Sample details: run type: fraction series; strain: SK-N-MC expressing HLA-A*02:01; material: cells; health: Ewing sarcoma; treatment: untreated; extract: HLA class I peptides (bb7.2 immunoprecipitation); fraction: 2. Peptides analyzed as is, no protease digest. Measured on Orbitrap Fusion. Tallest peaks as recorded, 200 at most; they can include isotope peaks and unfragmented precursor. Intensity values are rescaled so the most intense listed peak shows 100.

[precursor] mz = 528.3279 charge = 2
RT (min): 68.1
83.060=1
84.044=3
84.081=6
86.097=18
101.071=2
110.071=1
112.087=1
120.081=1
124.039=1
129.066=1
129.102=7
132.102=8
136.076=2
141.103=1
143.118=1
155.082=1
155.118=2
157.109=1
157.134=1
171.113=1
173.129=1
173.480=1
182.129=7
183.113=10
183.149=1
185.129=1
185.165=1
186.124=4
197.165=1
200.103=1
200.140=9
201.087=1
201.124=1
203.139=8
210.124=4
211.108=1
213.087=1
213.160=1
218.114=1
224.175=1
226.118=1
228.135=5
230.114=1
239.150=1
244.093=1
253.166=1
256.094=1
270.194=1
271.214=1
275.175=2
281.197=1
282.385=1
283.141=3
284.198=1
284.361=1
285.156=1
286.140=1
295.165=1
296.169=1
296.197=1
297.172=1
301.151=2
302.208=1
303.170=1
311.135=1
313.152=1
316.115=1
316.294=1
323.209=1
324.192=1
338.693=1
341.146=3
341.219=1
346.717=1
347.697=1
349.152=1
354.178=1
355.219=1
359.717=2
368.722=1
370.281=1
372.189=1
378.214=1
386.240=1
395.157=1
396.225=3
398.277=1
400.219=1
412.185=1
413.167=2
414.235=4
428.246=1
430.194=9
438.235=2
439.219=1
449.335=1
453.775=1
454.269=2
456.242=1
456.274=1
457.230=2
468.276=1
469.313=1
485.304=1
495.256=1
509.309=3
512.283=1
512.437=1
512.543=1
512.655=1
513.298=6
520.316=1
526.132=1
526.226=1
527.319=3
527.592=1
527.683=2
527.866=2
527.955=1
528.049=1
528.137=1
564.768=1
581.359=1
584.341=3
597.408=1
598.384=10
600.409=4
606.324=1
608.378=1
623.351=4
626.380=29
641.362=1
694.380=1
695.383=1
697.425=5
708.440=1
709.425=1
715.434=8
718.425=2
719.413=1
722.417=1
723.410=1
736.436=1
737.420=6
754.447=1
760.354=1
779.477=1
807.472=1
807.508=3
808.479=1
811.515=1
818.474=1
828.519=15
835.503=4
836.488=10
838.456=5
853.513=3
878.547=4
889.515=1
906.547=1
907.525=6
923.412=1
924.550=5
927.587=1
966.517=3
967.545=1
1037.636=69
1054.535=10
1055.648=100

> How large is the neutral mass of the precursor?
Take the m/z, subtract 1.00728, multiply what remains by 2, and you get 1054.641 Da.

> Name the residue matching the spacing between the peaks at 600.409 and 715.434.
Here the gap is 115.025, a match for aspartate (D) with its residue mass of 115.027.

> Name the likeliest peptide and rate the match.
{"QVLDGKIVAL": "secure"}

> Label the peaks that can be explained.
y1 at 132.10, y2 at 203.14, y3 at 302.21, y6 at 600.41, y7 at 715.43, y8 at 828.52, y9 at 927.59, b2 at 228.14, b3 at 341.22, b4 at 456.24, b6 at 641.36, b7 at 754.45, b8 at 853.51, b9 at 924.55, y2-H2O at 185.13, y3-H2O at 284.20, y7-H2O at 697.43, b2-H2O at 210.12, b2-NH3 at 211.11, b3-H2O at 323.21, b3-NH3 at 324.19, b4-H2O at 438.24, b4-NH3 at 439.22, b5-H2O at 495.26, b6-H2O at 623.35, b7-H2O at 736.44, b7-NH3 at 737.42, b7-H2O(2+) at 368.72, b8-H2O at 835.50, b8-NH3 at 836.49, b9-H2O at 906.55, b9-NH3 at 907.53, b9-H2O(2+) at 453.78, b9-NH3(2+) at 454.27, a1 at 101.07, a2 at 200.14, prec at 1055.65, internal LDG at 286.14, internal DGK at 301.15, internal GKIV at 398.28, internal LDGK at 414.24, imm. Q-NH3 at 84.04, imm. K-NH3 at 84.08, imm. L/I at 86.10

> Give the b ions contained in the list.
b2, b3, b4, b6, b7, b8 and b9.